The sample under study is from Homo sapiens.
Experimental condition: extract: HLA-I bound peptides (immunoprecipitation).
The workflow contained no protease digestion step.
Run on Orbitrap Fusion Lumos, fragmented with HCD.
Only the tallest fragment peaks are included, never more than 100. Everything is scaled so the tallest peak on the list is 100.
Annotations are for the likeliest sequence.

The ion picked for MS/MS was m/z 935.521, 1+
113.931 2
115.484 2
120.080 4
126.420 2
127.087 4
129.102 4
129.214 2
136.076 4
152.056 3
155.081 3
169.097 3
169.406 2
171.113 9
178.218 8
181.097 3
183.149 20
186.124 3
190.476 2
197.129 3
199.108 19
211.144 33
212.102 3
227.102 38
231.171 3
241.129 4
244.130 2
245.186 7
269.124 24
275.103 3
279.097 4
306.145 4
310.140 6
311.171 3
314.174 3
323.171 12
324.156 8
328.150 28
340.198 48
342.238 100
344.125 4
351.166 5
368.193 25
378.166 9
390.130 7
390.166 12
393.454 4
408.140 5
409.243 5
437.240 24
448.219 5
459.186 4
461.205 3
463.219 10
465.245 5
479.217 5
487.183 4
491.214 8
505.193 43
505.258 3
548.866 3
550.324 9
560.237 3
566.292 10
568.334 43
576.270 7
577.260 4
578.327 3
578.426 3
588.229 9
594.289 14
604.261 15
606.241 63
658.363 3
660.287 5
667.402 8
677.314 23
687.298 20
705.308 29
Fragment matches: 245.19 y2; 342.24 y3; 568.33 y5; 667.40 y6; 155.08 b2; 269.12 b3; 368.19 b4; 465.25 b5; 594.29 b6; 550.32 y5-H2O; 351.17 b4-NH3; 448.22 b5-NH3; 577.26 b6-NH3; 127.09 a2; 241.13 a3; 340.20 a4; 566.29 a6; 306.15 int. PEP-H2O; 311.17 int. PNV; 324.16 int. PEP; 437.24 int. PEPI
Possible peptides:
1) GPNVPEPIL: confident, 99%
Mods: none
Share of listed intensity explained: 40%
Cleavages seen: 6 of 8
Protein: von Willebrand factor A domain-containing protein 8 (VWA8, A3KMH1)
Organism: Homo sapiens
Observed mass: 934.514 Da